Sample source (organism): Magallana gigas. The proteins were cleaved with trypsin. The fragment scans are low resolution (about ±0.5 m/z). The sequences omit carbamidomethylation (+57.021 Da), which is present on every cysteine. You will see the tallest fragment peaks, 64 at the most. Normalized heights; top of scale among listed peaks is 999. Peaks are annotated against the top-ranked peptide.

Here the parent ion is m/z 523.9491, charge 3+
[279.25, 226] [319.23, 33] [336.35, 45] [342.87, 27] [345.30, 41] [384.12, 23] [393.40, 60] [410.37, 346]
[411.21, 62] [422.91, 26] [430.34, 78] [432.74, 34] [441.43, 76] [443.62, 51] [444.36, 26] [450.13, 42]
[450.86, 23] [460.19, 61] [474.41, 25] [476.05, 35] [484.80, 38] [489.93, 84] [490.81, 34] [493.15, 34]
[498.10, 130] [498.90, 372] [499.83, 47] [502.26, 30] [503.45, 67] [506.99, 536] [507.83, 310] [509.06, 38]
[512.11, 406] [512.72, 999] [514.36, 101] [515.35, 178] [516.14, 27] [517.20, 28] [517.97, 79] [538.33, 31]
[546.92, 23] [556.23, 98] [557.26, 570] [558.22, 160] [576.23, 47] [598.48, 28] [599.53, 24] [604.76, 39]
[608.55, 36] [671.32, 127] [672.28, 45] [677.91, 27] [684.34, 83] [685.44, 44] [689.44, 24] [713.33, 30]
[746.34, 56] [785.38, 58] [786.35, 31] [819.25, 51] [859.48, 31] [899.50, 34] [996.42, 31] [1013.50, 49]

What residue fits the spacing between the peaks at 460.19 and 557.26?
Gap of 97.07 observed, consistent with residue mass 97.05 for proline (P).

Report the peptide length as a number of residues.
14 residues in total.

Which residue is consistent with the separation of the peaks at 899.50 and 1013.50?
That is a gap of 114.00, so it matches asparagine (N) (residue mass 114.04).

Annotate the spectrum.
345.30 y3 +LGR; 460.19 y4 +D; 557.26 y5 +P; 671.32 y6 +N; 443.62 y8++ +TN; 684.34 b6; 899.50 b8 +TN; 1013.50 b9 +N; 556.23 b5 or b10++; 558.22 y5 isotope; 672.28 y6 isotope; 685.44 b6 isotope

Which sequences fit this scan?
KLNSLQTNNPDLGR
Reliability: 99%

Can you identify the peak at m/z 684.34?
The peak at m/z 684.34 is the ion b6, which here means the first 6 residues (KLNSLQ), charge 1+.

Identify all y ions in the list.
y3, y4, y5, y6 and y8.

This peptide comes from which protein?
Heat shock protein 75 kDa, mitochondrial (CGI_10024309, K1QDN1), residues 587 to 600.